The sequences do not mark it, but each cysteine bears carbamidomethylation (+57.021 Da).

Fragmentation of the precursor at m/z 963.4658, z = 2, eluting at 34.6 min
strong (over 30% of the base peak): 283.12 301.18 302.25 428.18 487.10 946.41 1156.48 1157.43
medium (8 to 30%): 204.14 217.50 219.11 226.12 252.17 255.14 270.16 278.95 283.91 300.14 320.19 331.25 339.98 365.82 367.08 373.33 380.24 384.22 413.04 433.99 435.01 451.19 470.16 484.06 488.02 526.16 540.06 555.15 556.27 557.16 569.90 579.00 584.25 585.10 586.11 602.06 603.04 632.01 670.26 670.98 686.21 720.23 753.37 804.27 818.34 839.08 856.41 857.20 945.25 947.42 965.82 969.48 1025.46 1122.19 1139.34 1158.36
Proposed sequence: FATPANPAPQLSEN[Deamidated]GEPGK (good)
Theoretical neutral mass: 1924.9167 Da
Explained intensity: 34%
From protein: GTPase Obg (obg, P20964)
Protein's organism: Bacillus subtilis
Neutral mass: 1924.917 Da
Stretches of unproven order: F1-A2, P4-A8, P9-L11, S12-N14, G15-E16, G18-K19
Assigned peaks: 204.14 y2, 219.11 b2, 283.12 y3-H2O, 301.18 y3, 320.19 b3, 413.04 y4-NH3, 470.16 b5-H2O or y5-NH3, 487.10 y5, 584.25 b6-H2O or y6-H2O, 585.10 b6-NH3 or y6-NH3, 602.06 y6 or b6, 753.37 b8-NH3, 818.34 y8, 1156.48 y11

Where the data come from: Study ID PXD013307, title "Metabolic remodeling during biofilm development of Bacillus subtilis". Organism: Bacillus subtilis subsp. subtilis NCIB 3610 = ATCC 6051 = DSM 10. The sample: strain: NCIB 3610; material: pellicle biofilm cells; time: 32 h. Peptides were produced with trypsin as the protease. How were the ions fragmented? By HCD. MS2 resolution: low (0.5 m/z tolerance).